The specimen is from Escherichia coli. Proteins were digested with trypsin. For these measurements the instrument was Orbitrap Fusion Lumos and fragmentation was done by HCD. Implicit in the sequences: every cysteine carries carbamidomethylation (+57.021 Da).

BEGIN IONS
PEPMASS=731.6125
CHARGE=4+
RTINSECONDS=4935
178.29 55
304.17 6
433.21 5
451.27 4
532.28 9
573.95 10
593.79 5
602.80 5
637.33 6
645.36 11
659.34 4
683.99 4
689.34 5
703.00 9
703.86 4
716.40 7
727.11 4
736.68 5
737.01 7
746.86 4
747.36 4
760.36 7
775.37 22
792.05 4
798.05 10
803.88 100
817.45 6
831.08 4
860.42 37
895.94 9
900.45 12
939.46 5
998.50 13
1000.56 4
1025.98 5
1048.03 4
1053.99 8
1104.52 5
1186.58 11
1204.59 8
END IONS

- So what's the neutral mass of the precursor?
  The calculation (m/z − 1.00728) × 4 returns 2922.421 Da.

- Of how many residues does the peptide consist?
  The peptide is 28 residues long.

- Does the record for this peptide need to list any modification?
  No, none to report.

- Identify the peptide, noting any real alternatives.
  #1 GVFEVLATGGDSALGGDDFDHLLADYIR, almost certain, 99%

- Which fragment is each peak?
  304.17: b3 | 433.21: b4 | 451.27: y3 | 532.28: b5 | 573.95: y15^3 | 637.33: y5 | 645.36: b6 | 683.99: y19^3 | 689.34: y11^2 | 703.00: y20^3 | 716.40: b7 | 727.11: precursor-H2O^4 | 736.68: y21^3 | 737.01: y21^3 iso1 | 746.86: y12^2 | 747.36: y12^2 iso1 | 760.36: y22^3 | 775.37: y13^2 | 798.05: y23^3 | 803.88: y14^2 | 817.45: b8 | 831.08: y24^3 | 860.42: y15^2 | 895.94: y16^2 | 939.46: y17^2 | 1000.56: y8 | 1053.99: y20^2 | 1104.52: y21^2 | 1186.58: b13-H2O | 1204.59: b13

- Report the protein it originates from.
  Chaperone protein HscA (hscA, P0A6Z2), residues 223 to 250.

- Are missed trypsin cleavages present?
  Zero missed sites.